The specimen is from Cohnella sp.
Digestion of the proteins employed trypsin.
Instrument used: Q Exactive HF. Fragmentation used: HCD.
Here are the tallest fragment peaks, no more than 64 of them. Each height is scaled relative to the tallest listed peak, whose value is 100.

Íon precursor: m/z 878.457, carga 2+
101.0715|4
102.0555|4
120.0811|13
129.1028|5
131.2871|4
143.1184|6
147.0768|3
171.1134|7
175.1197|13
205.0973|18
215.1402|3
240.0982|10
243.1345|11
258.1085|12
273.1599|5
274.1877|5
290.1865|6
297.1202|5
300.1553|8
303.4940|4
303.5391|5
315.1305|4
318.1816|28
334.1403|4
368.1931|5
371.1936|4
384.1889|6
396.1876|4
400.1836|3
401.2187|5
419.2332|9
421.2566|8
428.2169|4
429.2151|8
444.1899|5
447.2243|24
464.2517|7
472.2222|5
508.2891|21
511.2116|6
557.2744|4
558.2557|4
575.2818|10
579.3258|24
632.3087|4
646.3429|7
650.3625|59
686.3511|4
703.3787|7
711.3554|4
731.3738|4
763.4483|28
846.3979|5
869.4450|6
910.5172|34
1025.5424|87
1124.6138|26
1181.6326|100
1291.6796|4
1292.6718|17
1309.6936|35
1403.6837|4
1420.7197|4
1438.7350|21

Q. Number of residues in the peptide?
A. Number of residues: 16.

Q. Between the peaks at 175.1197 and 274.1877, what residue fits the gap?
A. The peaks are 99.0680 apart, matching valine (V) with residue mass 99.0684.

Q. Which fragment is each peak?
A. y1 +R (175.1197) | y2 +V (274.1877) | y3 +F (421.2566) | y4 +S (508.2891) | y5 +A (579.3258) | y6 +A (650.3625) | y7 +I (763.4483) | y8 +F (910.5172) | y9 +D (1025.5424) | y10 +V (1124.6138) | y11 +G (1181.6326) | y12 +Q (1309.6936) | y13 +E (1438.7350) | b2 +FG (205.0973) | b3 +I (318.1816) | b4 +E (447.2243) | b5 +Q (575.2818) | b6 +G (632.3087) | b7 +V (731.3738) | b8 +D (846.3979) | y12-18 (1291.6796) | y12-17 (1292.6718) | y12-18^2 (646.3429) | y13-18 (1420.7197) | y13-17^2 (711.3554) | b4-18 (429.2151) | b5-18 (557.2744) | b5-17 (558.2557) | a3 (290.1865) | a7 (703.3787) | prec-18^2 (869.4450) | int GI-28 (143.1184) | int GI (171.1134) | int IE-28 (215.1402) | int EQ-18 (240.0982) | int IE (243.1345) | int EQ (258.1085) | int EQG-18 (297.1202) | int GIE (300.1553) | int EQG (315.1305) | int IEQ (371.1936) | int QGVD (400.1836) | int GIEQ (428.2169) | Imm-Q (101.0715) | Imm-E (102.0555) | Imm-F (120.0811)

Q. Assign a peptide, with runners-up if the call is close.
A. FGIEQGVDFIAASFVR (high)

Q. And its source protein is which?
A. Pyruvate kinase (pyk, A0ABT6TFE9, Cohnella hashimotonis), residues 178 to 193.

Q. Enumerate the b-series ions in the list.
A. b2, b3, b4, b5, b6, b7 and b8.

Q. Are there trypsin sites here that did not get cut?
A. Zero.